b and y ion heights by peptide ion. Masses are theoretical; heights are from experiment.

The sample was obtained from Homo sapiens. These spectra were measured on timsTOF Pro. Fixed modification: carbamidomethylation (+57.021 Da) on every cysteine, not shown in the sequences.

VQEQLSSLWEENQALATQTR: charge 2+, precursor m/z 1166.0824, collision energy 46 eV
404.225 999 y3
505.273 705 y4
576.310 890 y5
598.320 856 b5
685.352 697 b6
689.394 697 y6
760.431 546 y7
772.384 672 b7
885.468 646 b8
1002.533 873 y9
1071.547 705 b9
1131.575 386 y10
1260.618 76 y11
1446.697 579 y12
1571.734 974 b13

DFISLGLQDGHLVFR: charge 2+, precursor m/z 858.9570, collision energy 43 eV
263.103 999 b2
322.187 387 y2
376.187 408 b3
421.256 429 y3
463.219 738 b4
534.340 282 y4
633.324 392 b6
671.399 497 y5
728.420 701 y6
746.408 455 b7
843.447 335 y7
971.506 528 y8
1084.590 413 y9
1141.611 497 y10
1183.574 298 b11
1254.695 518 y11
1341.727 235 y12

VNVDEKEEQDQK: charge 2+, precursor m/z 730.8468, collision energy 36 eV
275.171 294 y2
390.198 329 y3
557.257 999 b5
647.299 388 y5
776.342 359 y6
814.394 482 b7
904.437 482 y7
1071.495 323 b9
1148.507 429 y9

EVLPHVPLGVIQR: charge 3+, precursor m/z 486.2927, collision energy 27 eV
303.178 859 y2
416.262 488 y3
515.330 326 y4
558.338 459 y10++
572.352 770 y5
576.314 370 b5
614.880 814 y11++
675.382 621 b6
685.436 888 y6
782.488 503 y7
881.557 999 y8
942.541 555 b9
1018.616 437 y9

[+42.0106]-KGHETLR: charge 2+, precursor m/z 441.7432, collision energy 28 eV
365.193 892 b3
389.251 541 y3
494.236 717 b4
518.293 999 y4
655.352 557 y5
708.367 442 b6

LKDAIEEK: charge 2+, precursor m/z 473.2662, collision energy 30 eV
276.155 345 y2
357.213 448 b3
405.198 985 y3
428.250 360 b4
518.282 266 y4
589.319 415 y5
704.346 999 y6
832.441 458 y7

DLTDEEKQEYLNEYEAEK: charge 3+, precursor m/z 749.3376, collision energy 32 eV
229.118 546 b2
544.741 799 b9++
626.272 492 b10++
639.298 476 y5
703.278 377 b6
768.341 323 y6
804.357 538 b13++
831.373 638 b7
882.384 492 y7
950.410 999 b15++
995.468 546 y8
1009.447 669 y16++
1251.538 546 b10

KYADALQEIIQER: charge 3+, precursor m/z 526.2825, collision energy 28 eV
304.162 223 y2
331.679 238 b6++
363.203 172 b3
432.220 294 y3
460.230 197 b8++
478.230 136 b4
545.304 999 y4
549.267 298 b5
658.388 423 y5
662.351 131 b6
787.431 804 y6
790.409 164 b7
915.489 197 y7
919.452 187 b8
1032.536 104 b9
1145.620 79 b10

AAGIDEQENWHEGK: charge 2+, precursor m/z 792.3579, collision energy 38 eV
200.103 719 b3
313.187 380 b4
333.177 505 y3
428.214 619 b5
470.236 404 y4
557.257 565 b6
656.315 999 y5
685.315 422 b7
770.358 738 y6
814.358 404 b8
899.401 476 y7
928.401 375 b9
1027.459 600 y8
1114.480 535 b10
1156.502 446 y9
1251.539 303 b11
1271.529 606 y10
1380.582 387 b12
1441.634 369 y12

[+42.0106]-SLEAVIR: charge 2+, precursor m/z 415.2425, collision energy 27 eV
243.134 263 b2
372.177 425 b3
443.214 311 b4
458.309 999 y4
587.351 460 y5
700.435 114 y6

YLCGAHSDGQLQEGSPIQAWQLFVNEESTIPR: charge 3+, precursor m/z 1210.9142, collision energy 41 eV
272.172 999 y2
573.336 685 y5
789.335 435 b7
945.464 435 y8
1006.960 765 b19++
1100.000 975 b20++
1164.029 999 b21++
1191.600 500 y10
1400.661 443 b25++
1529.704 451 b27++

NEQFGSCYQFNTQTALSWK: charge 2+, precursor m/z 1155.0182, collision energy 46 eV
420.224 999 y3
519.220 806 b4
604.345 873 y5
833.452 445 y7
934.499 437 y8
986.367 84 b8
1195.611 982 y10

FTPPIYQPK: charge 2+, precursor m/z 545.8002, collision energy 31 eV
372.224 347 y3
535.287 269 y4
648.372 478 y5
745.424 999 y6
842.477 875 y7